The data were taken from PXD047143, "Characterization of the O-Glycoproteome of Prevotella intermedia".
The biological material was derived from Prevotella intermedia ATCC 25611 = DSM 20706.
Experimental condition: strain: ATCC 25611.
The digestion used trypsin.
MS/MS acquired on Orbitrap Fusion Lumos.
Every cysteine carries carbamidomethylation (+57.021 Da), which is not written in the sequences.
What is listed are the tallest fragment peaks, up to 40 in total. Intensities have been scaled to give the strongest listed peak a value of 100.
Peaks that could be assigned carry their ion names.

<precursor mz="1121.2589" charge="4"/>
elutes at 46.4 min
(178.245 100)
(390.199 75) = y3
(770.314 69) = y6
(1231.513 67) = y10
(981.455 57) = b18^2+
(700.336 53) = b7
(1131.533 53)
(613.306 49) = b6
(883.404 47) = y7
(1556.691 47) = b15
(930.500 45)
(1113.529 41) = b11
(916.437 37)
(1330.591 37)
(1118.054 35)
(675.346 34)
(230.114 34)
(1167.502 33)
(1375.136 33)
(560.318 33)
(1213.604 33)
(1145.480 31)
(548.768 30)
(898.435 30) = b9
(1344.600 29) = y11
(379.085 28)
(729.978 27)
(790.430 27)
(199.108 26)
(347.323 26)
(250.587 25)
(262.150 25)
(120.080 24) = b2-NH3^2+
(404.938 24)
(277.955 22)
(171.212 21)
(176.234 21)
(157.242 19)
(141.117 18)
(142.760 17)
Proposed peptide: RVGANDSPTSQVDNDNKYWITQGQAMFNLSNM(+15.99)LCGYNEK, 0.90
PTMs: oxidation on M32
Bond coverage: 11 of 38
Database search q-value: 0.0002
Protein match: Cell envelope biogenesis protein OmpA (CLI71_03595, A0A2A6EGI4)
Location: 94-132
Taxon: Prevotella intermedia
Neutral mass: 4481.006 Da
Residues the ladder does not order: R1-D6, P8-T9, S10-Q11, V12-D15, N16-Y18, W19-N28, S30-M32, C34-Y36, N37-K39